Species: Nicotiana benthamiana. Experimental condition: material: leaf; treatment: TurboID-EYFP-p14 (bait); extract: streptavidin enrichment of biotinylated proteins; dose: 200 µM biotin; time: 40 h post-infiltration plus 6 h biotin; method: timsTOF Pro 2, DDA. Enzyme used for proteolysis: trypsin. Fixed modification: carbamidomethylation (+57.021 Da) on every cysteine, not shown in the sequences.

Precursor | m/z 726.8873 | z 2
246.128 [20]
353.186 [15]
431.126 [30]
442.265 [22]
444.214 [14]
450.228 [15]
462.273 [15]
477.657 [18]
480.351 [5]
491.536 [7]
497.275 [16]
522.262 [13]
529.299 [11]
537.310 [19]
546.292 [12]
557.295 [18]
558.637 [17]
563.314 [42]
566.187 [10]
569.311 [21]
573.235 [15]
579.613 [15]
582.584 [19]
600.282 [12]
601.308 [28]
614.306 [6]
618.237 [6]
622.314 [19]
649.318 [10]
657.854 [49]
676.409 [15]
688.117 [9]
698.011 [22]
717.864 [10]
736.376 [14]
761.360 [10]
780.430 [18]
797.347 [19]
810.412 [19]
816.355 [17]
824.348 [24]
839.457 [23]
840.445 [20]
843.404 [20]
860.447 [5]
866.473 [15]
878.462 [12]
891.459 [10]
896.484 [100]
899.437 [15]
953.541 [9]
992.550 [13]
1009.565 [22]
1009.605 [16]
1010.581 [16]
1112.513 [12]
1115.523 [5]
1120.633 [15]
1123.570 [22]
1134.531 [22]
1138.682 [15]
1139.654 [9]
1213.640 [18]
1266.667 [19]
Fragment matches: {"b4": 444.21, "y4": 462.27, "a5": 529.30, "y5-NH3": 546.29, "b5": 557.30, "y5": 563.31, "y10++": 569.31, "b6": 614.31, "y6": 676.41, "y7": 839.46, "y8-H2O": 878.46, "y8": 896.48, "y9-NH3": 992.55, "y9": 1009.57, "y11": 1266.67}
Putative peptide: SVEQLGYITSLSR
P(correct): 0.99
Chemical formula: C63H105N17O22
Theoretical neutral mass: 1451.7620 Da
Error: -1.3 ppm
Bond coverage: 8 of 12
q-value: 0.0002
Order not shown by the fragments: S1-V2, S10-R13